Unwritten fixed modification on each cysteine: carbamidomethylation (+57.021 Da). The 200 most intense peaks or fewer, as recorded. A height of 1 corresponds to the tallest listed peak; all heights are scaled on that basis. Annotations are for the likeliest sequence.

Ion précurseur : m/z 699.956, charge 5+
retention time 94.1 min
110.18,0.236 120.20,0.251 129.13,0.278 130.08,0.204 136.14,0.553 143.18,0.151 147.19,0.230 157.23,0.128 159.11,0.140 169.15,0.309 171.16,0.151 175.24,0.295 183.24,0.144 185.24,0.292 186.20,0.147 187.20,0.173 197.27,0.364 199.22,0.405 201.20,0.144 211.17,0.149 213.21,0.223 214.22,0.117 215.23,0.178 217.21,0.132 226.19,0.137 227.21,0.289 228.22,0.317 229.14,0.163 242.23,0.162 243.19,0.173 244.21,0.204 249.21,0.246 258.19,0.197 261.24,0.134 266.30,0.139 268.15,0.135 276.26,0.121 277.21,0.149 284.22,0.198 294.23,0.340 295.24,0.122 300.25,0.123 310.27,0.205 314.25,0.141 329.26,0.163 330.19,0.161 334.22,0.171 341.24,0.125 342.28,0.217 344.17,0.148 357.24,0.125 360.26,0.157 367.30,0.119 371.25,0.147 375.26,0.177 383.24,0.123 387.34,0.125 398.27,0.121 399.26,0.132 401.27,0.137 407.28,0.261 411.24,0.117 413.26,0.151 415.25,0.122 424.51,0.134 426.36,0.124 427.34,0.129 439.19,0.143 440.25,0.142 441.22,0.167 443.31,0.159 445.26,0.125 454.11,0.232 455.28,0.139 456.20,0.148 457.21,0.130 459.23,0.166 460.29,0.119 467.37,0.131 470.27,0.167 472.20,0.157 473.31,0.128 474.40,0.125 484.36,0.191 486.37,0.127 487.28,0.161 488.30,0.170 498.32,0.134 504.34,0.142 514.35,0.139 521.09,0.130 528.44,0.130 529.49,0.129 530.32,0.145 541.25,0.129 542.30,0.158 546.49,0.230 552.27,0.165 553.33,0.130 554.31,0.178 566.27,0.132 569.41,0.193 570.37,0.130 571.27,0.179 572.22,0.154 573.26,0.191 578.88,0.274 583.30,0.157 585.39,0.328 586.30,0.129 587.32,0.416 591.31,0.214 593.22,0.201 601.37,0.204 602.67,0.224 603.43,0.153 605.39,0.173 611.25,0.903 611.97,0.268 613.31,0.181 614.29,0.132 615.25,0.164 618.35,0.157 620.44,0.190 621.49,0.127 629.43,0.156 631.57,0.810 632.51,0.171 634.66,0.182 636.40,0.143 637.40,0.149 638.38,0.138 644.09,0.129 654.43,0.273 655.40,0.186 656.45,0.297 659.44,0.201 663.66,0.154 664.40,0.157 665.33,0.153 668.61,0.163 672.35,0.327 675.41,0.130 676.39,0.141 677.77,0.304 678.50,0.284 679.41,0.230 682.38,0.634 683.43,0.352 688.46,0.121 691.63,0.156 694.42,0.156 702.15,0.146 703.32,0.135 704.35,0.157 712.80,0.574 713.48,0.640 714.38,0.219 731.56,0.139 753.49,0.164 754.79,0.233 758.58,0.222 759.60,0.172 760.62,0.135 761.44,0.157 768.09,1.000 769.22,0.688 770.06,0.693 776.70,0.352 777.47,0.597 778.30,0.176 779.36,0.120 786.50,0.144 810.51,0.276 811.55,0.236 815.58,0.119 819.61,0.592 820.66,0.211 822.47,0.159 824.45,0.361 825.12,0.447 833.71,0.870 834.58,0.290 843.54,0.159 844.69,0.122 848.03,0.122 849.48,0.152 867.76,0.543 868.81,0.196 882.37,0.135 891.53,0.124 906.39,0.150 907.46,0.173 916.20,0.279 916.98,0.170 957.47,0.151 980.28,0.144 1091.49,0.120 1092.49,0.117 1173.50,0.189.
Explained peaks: 110.18 [H immonium], 120.20 [F immonium], 136.14 [Y immonium], 147.19 [y1], 159.11 [W immonium], 228.22 [b2], 276.26 [y2], 375.26 [b3], 591.31 [y5], 611.25 [y16^3], 631.57 [y11^2], 677.77 [b11^2], 682.38 [y18^3], 833.71 [b14^2], 867.76 [y15^2], 916.20 [y16^2], 1091.49 [y9]
First choice: VQFWHDFLGHSPTIPPVLYGLNETRPSMEK
Probability correct: 0.99
Modifications: none | Elemental formula: C162H239N41O44S | Intensity explained: 16% | Order not fixed by the main ion series: V1-Q2, W4-S11, T13-I14, P16-Y19, G20-L21, N22-R25, P26-M28

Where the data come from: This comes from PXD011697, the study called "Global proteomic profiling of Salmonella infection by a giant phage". Sample conditions: organism: Salmonella enterica serovar Typhimurium; material: cells; medium: M9CA medium with glucose. Proteolysis: trypsin. Measured on Orbitrap Fusion Lumos. Fragments were measured at unit resolution, so match them within 0.5 m/z.